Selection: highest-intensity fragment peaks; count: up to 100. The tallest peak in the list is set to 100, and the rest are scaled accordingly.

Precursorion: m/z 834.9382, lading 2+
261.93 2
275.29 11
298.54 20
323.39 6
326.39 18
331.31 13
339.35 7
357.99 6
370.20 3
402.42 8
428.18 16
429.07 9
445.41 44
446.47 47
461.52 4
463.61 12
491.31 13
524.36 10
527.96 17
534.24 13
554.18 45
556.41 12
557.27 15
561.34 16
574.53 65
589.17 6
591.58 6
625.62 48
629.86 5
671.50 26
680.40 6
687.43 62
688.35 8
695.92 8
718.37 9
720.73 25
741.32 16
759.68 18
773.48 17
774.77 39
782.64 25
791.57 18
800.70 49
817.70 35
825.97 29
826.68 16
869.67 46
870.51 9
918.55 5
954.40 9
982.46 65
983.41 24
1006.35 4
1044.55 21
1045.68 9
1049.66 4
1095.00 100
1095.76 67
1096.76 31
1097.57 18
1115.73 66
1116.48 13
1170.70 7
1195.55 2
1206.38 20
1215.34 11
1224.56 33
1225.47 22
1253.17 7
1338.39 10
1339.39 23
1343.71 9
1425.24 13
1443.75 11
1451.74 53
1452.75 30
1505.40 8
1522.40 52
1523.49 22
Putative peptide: (+26.02)-AEVEVADELLENLAK
Reliability: 0.90
Monoisotopic mass: 1667.8618 Da; Error: +0.0 ppm; Share of listed intensity explained: 47%; Bonds covered: 9 of 14; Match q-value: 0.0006; Protein: Golgi to ER traffic protein 4 homolog (GET4, Q7L5D6); Location: 96-110; Species: Homo sapiens
Annotated peaks: 326.39: b3+; 331.31: y3+; 445.41: y4+; 554.18: b5+; 556.41: y5-H2O+; 574.53: y5+; 625.62: b6+; 687.43: y6+; 688.35: y6+ iso1; 782.64: y7-H2O+; 800.70: y7+; 825.97: prec-H2O++; 869.67: b8+; 870.51: b8+ iso1; 982.46: b9+; 983.41: b9+ iso1; 1044.55: y9+; 1045.68: y9+ iso1; 1115.73: y10+; 1224.56: b11+; 1225.47: b11+ iso1; 1343.71: y12+; 1451.74: b13+; 1452.75: b13+ iso1

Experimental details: The origin of the sample is Homo sapiens. The sample: strain: MCF-7; material: cells; extract: immunoprecipitate, in-gel trypsin digest. The proteins were cleaved with trypsin. Fragment m/z values are accurate only to about 0.5.